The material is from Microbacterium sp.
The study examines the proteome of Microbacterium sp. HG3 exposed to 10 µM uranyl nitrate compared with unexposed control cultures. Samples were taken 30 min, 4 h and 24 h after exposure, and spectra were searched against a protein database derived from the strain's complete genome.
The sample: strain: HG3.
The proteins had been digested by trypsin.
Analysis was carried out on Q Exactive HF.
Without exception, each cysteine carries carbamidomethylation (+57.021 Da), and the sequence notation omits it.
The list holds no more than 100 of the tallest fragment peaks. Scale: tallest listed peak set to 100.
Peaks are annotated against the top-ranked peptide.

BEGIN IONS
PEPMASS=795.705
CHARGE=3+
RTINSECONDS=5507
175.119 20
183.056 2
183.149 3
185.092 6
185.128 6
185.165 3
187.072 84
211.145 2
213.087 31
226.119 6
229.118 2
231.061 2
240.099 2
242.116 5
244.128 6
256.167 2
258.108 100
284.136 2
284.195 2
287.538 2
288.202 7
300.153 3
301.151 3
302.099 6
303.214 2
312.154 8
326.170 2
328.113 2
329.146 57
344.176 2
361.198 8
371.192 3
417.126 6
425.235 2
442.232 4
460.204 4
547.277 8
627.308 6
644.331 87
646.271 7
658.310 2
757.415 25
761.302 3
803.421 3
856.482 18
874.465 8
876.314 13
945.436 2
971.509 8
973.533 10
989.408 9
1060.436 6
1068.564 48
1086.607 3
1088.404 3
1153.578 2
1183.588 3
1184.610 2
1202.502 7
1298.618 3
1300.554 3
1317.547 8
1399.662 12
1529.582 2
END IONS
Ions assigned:
m/z 175.119: y1
m/z 361.198: y2
m/z 547.277: y3
m/z 644.331: y4
m/z 757.415: y5
m/z 856.482: y6
m/z 971.509: y7
m/z 1068.564: y8
m/z 1183.588: y9
m/z 1298.618: y10
m/z 1399.662: y11
m/z 187.072: b2
m/z 258.108: b3
m/z 329.146: b4
m/z 442.232: b5
m/z 1317.547: b13
m/z 627.308: y4-NH3
m/z 240.099: b3-H2O
m/z 301.151: a4
m/z 183.149: LP-CO internal
m/z 185.092: DP-CO internal
m/z 185.128: AI internal
m/z 211.145: LP internal
m/z 213.087: DP internal
m/z 229.118: ID internal
m/z 231.061: DD internal
m/z 244.128: DK internal
m/z 256.167: AAI internal
m/z 300.153: AID internal
m/z 302.099: DDA internal
m/z 312.154: PDV internal
m/z 328.113: DDP internal
m/z 371.192: AAID internal
m/z 417.126: DDAD internal
m/z 460.204: DKTD internal
Suggested sequence: DAAAIDDADKTDDPDVLPWWR
Probability: 99%
Chemical formula: C105H153N27O37
Monoisotopic mass: 2384.0921 Da
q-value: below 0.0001
Measured neutral mass: 2384.093 Da